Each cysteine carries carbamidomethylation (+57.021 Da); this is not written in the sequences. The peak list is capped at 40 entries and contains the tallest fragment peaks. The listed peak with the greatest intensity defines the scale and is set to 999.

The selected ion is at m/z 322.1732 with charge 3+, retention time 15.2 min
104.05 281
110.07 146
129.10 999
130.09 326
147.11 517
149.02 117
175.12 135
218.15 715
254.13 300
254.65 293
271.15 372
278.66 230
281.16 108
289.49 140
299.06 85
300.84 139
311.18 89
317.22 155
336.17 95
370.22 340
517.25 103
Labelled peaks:
104.05 Imm-M
129.10 y1-H2O+
130.09 y1-NH3+
147.11 y1+
218.15 y2+
254.13 b2-NH3+
271.15 b2+
300.84 precursor-CH4SO+++
317.22 y3+
370.22 b3+
517.25 b4+
Candidate peptides:
  NRVM[Oxidation]MVAK	more likely than not, 75%
  NRVMM[Oxidation]VAK	less likely, 25%
Organism: Homo sapiens
Precursor neutral mass: 963.498 Da

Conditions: The sample originates from Homo sapiens. Conditions of this sample: strain: 5-8F nasopharyngeal carcinoma cell line; material: cell lysate; health: nasopharyngeal carcinoma; extract: anti-EphA2 co-immunoprecipitate, SDS-PAGE in-gel tryptic digest. Enzyme used for proteolysis: trypsin. Data were collected with HCD fragmentation on Q Exactive.